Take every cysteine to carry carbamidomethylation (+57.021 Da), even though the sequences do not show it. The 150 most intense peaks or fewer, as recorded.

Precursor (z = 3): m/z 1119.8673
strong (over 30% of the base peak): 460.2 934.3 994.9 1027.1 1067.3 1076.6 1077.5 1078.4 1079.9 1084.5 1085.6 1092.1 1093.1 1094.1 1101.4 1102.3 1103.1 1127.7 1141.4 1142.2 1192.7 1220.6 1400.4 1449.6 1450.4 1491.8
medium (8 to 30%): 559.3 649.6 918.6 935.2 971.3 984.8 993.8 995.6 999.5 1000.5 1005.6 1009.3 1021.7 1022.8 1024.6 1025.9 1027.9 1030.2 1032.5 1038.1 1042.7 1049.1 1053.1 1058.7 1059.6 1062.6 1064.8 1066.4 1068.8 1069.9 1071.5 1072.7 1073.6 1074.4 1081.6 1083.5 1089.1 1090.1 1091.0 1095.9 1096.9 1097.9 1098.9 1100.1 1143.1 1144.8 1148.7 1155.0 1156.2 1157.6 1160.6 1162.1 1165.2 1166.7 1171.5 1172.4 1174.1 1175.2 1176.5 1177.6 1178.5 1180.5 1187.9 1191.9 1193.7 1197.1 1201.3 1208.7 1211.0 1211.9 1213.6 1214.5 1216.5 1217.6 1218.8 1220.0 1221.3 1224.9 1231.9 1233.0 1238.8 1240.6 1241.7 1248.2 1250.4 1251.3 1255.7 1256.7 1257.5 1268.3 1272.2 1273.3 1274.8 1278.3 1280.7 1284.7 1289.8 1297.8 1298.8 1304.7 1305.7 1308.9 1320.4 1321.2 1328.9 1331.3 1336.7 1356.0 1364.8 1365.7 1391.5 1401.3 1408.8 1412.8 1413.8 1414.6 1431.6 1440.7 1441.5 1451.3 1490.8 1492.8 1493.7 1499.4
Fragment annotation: y22^2 = 1141.4; b11 = 1076.6; y21^2 = 1093.1; y19^2 = 934.3; b28^2 = 1400.4; b29^2 = 1449.6; y4 = 460.2; y24^2 = 1220.6; b27^2 = 1364.8; b14 = 1490.8; y5 = 559.3; b13 = 1304.7; y28^2 = 1412.8; b9 = 918.6
Putative peptide: AFLAMLAEAGTPMWPDLEDPGTQ(deam)AAAAAVPSEK
Match confidence: 0.70
Alternatives: AFLAMLAEAGTPMWPDLEDPGTQAAAAAVPSEK isolated at M+1 (prob. 0.05); something unlisted (prob. 0.25)
Deamidation and a 13C precursor both add about 1 Da.

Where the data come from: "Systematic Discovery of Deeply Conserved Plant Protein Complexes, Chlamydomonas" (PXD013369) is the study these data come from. Organism of origin: Chlamydomonas reinhardtii. Conditions of this sample: run type: fraction series; strain: UTEX 2337 (cell wall-less); material: whole cells; extract: nuclear extract (CelLytic PN kit); method: size exclusion fractionation (BioSep-SEC-s4000), Orbitrap Fusion; fraction: 34. Proteolytic enzyme: trypsin. Fragment masses are of low resolution, good to about 0.5 m/z.